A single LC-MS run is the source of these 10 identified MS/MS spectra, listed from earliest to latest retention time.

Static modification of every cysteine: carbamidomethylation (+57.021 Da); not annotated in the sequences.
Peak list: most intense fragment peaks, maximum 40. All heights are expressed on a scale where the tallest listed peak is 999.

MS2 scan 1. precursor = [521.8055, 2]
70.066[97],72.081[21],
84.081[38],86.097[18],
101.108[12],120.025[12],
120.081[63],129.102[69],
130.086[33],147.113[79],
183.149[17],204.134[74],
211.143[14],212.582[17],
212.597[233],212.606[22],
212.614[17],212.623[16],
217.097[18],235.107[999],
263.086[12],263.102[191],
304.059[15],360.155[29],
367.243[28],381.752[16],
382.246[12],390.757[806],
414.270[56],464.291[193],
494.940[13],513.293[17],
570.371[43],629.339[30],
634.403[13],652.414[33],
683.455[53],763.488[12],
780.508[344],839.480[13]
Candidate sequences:
1. DFPLRPLGK, very high, 99%
Elemental formula: C49H79N13O12; Mass error: -0.6 ppm; Species: Cryptococcus neoformans; Order not shown by the fragments: P6-L7
Interpreted peaks:
147.113 → y1
204.134 → y2
414.270 → y4
570.371 → y5
683.455 → y6
780.508 → y7
390.757 → y7^2
464.291 → y8^2
263.102 → b2
360.155 → b3
629.339 → b5
839.480 → b7
129.102 → y1-H2O
130.086 → y1-NH3
763.488 → y7-NH3
382.246 → y7-NH3^2
235.107 → a2
513.293 → precursor-NH3^2
183.149 → internal-PL-CO
211.143 → internal-PL
367.243 → internal-PLR
634.403 → internal-PLRPLG
70.066 → P immonium
84.081 → K-NH3 immonium
86.097 → L/I immonium
101.108 → K immonium
120.081 → F immonium

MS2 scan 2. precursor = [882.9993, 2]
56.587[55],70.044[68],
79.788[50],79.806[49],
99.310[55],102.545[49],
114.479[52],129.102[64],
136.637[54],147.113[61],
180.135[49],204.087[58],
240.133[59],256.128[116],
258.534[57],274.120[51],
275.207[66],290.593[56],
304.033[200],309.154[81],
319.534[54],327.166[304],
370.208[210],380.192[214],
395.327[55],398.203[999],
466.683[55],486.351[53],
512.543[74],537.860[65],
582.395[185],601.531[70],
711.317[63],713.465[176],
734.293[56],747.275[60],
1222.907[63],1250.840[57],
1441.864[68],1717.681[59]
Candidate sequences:
1. SPAAAPESVLPYPPIKK, high, 90%
Elemental formula: C83H133N19O23; Mass error: +1.1 ppm; Species: Cryptococcus neoformans; Order not shown by the fragments: S1-A3, P6-Y12, P13-I15
Interpreted peaks:
147.113 → y1
275.207 → y2
582.395 → y5
256.128 → b3
327.166 → b4
398.203 → b5
129.102 → y1-H2O
309.154 → b4-H2O
380.192 → b5-H2O
370.208 → a5
240.133 → internal-PAA

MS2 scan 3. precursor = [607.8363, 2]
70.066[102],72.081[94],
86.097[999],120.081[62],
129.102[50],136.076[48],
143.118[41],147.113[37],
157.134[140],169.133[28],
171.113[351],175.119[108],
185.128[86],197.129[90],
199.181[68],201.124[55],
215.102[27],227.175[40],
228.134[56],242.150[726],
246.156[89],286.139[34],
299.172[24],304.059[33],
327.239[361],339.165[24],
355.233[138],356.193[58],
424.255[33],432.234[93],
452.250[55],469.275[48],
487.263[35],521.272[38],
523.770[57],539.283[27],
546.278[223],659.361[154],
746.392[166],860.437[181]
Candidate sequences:
1. LGAINSINWAR, very high, 99%
Elemental formula: C54H87N17O15; Mass error: +1.1 ppm; Species: Cryptococcus neoformans; Order not shown by the fragments: L1-G2
Interpreted peaks:
175.119 → y1
246.156 → y2
432.234 → y3
546.278 → y4
659.361 → y5
746.392 → y6
860.437 → y7
487.263 → y8^2
171.113 → b2
242.150 → b3
355.233 → b4
469.275 → b5
452.250 → b5-NH3
539.283 → b6-NH3
143.118 → a2
327.239 → a4
157.134 → internal-AI-CO
185.128 → internal-AI
201.124 → internal-SI
228.134 → internal-IN
299.172 → internal-AIN
356.193 → internal-GAIN
86.097 → L/I immonium

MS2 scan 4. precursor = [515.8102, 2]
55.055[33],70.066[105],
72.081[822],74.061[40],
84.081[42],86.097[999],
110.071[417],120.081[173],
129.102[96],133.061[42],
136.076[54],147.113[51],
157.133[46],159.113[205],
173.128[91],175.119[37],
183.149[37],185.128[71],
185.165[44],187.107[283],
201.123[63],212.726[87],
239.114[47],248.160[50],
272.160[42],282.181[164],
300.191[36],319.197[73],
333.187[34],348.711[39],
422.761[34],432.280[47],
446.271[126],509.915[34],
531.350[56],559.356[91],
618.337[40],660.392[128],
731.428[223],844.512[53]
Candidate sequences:
1. VSIAEVLATK, very high, 99%
Elemental formula: C46H83N11O15; Mass error: -1.1 ppm; Species: Cryptococcus neoformans; Order not shown by the fragments: V1-S2
Interpreted peaks:
147.113 → y1
248.160 → y2
319.197 → y3
432.280 → y4
531.350 → y5
660.392 → y6
731.428 → y7
844.512 → y8
422.761 → y8^2
187.107 → b2
300.191 → b3
129.102 → y1-H2O
282.181 → b3-H2O
159.113 → a2
157.133 → internal-IA-CO
173.128 → internal-SI-CO
185.128 → internal-IA
201.123 → internal-SI
272.160 → internal-SIA
72.081 → V immonium
74.061 → T immonium
84.081 → K-NH3 immonium
86.097 → L/I immonium

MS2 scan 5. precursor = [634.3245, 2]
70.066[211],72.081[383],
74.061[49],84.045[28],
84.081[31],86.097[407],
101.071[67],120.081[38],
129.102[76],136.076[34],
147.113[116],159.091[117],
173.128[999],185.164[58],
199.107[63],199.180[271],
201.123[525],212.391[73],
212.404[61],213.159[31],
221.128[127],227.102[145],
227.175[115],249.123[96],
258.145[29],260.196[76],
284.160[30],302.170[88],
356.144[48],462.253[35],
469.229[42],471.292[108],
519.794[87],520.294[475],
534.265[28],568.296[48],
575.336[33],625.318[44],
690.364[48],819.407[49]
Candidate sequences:
1. TVTFEDISDIK, very high, 99%
Elemental formula: C56H90N12O21; Mass error: +0.1 ppm; Species: Cryptococcus neoformans; Order not shown by the fragments: T1-V2, S8-D9
Interpreted peaks:
147.113 → y1
260.196 → y2
462.253 → y4
575.336 → y5
690.364 → y6
819.407 → y7
534.265 → y9^2
201.123 → b2
302.170 → b3
129.102 → y1-H2O
284.160 → b3-H2O
74.061 → a1
173.128 → a2
625.318 → precursor-H2O^2
221.128 → internal-TF-CO
249.123 → internal-TF
72.081 → V immonium
84.045 → E-H2O immonium
84.081 → K-NH3 immonium
86.097 → L/I immonium
120.081 → F immonium

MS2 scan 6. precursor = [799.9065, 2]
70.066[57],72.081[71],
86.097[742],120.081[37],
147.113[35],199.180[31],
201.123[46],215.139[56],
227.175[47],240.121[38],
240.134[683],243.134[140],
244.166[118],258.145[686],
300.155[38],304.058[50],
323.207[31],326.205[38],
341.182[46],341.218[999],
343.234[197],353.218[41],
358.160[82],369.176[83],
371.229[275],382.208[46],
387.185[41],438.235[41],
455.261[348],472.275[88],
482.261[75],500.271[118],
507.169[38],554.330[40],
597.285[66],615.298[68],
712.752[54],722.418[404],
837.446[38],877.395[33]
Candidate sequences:
1. GSLLEDFDPAVNPPK, very high, 99%
Elemental formula: C72H111N17O24; Mass error: -0.2 ppm; Species: Cryptococcus neoformans; Order not shown by the fragments: G1-L3, P9-A10
Interpreted peaks:
147.113 → y1
244.166 → y2
341.218 → y3
455.261 → y4
554.330 → y5
722.418 → y7
837.446 → y8
258.145 → b3
371.229 → b4
500.271 → b5
615.298 → b6
877.395 → b8
323.207 → y3-H2O
438.235 → y4-NH3
240.134 → b3-H2O
353.218 → b4-H2O
482.261 → b5-H2O
597.285 → b6-H2O
343.234 → a4
472.275 → a5
199.180 → internal-LL-CO
201.123 → internal-SL
215.139 → internal-LE-CO
227.175 → internal-LL
243.134 → internal-LE
358.160 → internal-LED
382.208 → internal-PAVN
507.169 → internal-EDFD
70.066 → P immonium
72.081 → V immonium
86.097 → L/I immonium
120.081 → F immonium

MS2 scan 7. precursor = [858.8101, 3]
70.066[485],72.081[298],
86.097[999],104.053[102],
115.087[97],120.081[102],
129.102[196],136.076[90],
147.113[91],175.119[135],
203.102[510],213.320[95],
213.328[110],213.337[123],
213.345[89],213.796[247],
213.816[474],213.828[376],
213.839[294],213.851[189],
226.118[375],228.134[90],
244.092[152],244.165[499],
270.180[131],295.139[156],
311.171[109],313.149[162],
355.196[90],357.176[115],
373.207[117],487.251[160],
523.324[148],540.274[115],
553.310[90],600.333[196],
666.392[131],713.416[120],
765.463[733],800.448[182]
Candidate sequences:
1. KNPNVLVPQSINEIDLSILNEPK, high, 90%
Elemental formula: C114H192N30O37; Mass error: +0.8 ppm; Species: Cryptococcus neoformans; Order not shown by the fragments: K1-V5, P8-L16
Interpreted peaks:
147.113 → y1
244.165 → y2
373.207 → y3
487.251 → y4
600.333 → y5
713.416 → y6
800.448 → y7
553.310 → b5
666.392 → b6
765.463 → b7
129.102 → y1-H2O
355.196 → y3-H2O
226.118 → b2-NH3
228.134 → internal-IN
244.092 → internal-NE
295.139 → internal-PQS-H2O
311.171 → internal-PNV
313.149 → internal-PQS
357.176 → internal-INE
523.324 → internal-PNVLV
540.274 → internal-PQSIN
70.066 → P immonium
72.081 → V immonium
86.097 → L/I immonium

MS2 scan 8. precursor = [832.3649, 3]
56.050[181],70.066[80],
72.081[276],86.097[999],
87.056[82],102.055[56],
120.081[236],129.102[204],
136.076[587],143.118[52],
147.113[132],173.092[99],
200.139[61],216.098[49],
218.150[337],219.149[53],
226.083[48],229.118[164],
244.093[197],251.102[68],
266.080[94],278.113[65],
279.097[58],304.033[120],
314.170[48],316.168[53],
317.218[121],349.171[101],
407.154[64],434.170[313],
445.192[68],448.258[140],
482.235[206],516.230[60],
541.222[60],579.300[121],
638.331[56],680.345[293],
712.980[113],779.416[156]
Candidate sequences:
1. EADKDGDGM[+15.9949]IDYNEFVTMMVAK, high, 90%
Elemental formula: C105H163N25O39S3; Mass error: +1.1 ppm; Species: Cryptococcus neoformans; Order not shown by the fragments: E1-F15
Interpreted peaks:
147.113 → y1
218.150 → y2
317.218 → y3
448.258 → y4
579.300 → y5
680.345 → y6
779.416 → y7
129.102 → y1-H2O
200.139 → y2-H2O
541.222 → b5-H2O
102.055 → a1
173.092 → a2
216.098 → internal-NE-CO
226.083 → internal-NE-H2O
229.118 → internal-ID
244.093 → internal-NE
251.102 → internal-DY-CO
278.113 → internal-YN
279.097 → internal-DY
407.154 → internal-YNE
72.081 → V immonium
86.097 → L/I immonium
87.056 → N immonium
120.081 → F immonium
136.076 → Y immonium

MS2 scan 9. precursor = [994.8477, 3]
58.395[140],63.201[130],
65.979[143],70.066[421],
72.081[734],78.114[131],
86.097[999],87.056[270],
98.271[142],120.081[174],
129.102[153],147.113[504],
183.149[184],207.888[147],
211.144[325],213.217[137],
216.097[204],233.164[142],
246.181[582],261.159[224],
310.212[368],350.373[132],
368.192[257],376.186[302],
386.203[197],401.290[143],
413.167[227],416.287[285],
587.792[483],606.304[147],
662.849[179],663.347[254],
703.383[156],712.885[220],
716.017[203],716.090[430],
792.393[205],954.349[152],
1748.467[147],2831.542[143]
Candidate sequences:
1. LFDLGRPDAEPLVLGTNPDGLSCEGIVK, high, 90%
Elemental formula: C131H212N34O43S; Mass error: +1.5 ppm; Species: Cryptococcus neoformans; Order not shown by the fragments: L1-F2, L4-P11, V13-N17, P18-L21, S22-E24, G25-I26
Interpreted peaks:
147.113 → y1
246.181 → y2
416.287 → y4
792.393 → y7
587.792 → y11^2
261.159 → b2
376.186 → b3
606.304 → b11^2
662.849 → b12^2
129.102 → y1-H2O
703.383 → b13-H2O^2
233.164 → a2
183.149 → internal-PL-CO
211.144 → internal-PL
216.097 → internal-TN
310.212 → internal-PLV
386.203 → internal-LGTN
413.167 → internal-PDAE
70.066 → P immonium
72.081 → V immonium
86.097 → L/I immonium
87.056 → N immonium
120.081 → F immonium
663.347 → b12^2+i

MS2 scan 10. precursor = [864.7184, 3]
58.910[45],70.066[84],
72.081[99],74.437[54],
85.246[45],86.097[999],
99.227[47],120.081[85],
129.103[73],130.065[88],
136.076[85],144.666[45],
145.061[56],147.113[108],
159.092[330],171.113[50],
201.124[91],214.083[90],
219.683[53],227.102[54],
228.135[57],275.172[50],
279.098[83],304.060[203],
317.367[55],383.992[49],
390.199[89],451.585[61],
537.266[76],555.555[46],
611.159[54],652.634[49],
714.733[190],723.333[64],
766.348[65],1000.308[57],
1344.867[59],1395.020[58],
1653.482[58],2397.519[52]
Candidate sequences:
1. GSSPEGTGYDIYDIWDLGEFDQK, high, 90%
Elemental formula: C116H162N26O42; Mass error: -0.2 ppm; Species: Cryptococcus neoformans; Order not shown by the fragments: G1-S2, S3-L17, G18-E19
Interpreted peaks:
147.113 → y1
275.172 → y2
390.199 → y3
537.266 → y4
723.333 → y6
145.061 → b2
129.103 → y1-H2O
214.083 → b3-H2O
171.113 → internal-LG
227.102 → internal-PE
279.098 → internal-YD
70.066 → P immonium
86.097 → L/I immonium
120.081 → F immonium
136.076 → Y immonium
159.092 → W immonium

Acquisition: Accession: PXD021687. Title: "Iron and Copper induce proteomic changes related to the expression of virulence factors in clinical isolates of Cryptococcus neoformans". Origin (species): Cryptococcus neoformans VNI. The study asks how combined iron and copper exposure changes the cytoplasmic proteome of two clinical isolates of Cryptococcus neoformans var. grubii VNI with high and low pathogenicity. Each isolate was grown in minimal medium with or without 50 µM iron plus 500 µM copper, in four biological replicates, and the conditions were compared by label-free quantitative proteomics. Experimental condition: strain: clinical isolate 2807 (VNI); material: cytoplasmic protein extract of yeast cells; medium: minimal medium. Proteolysis: trypsin. Tandem mass spectra were obtained on Q Exactive HF.